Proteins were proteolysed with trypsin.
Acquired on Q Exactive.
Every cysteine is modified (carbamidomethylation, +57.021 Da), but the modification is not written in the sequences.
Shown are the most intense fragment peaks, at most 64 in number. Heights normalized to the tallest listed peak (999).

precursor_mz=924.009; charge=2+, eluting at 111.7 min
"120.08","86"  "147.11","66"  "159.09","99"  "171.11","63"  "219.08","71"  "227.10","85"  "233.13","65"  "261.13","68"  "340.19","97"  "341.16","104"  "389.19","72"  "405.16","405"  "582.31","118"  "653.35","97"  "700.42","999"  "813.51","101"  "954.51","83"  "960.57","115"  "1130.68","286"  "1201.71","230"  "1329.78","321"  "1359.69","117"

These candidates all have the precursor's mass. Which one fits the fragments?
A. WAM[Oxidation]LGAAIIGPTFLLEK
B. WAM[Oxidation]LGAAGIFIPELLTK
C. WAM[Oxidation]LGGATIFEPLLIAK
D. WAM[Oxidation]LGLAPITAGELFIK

B
The b and y ion matches total 5 for A, 8 for B, 3 for C and 3 for D.

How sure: high, 99%
Fragment ions: y1+ at 147.11, y6+ at 700.42, y7+ at 813.51, y8+ at 960.57, y10+ at 1130.68, y11+ at 1201.71, y13+ at 1329.78, b3+ at 405.16, b3-CH4SO+ at 341.16, b6-CH4SO+ at 582.31, int(LG) at 171.11, int(AM[Oxidation]) at 219.08, int(PE) at 227.10, int(M[Oxidation]L-CO) at 233.13, int(M[Oxidation]L) at 261.13, int(IPE) at 340.19, int(AM[Oxidation]LG) at 389.19, Imm-F at 120.08, Imm-W at 159.09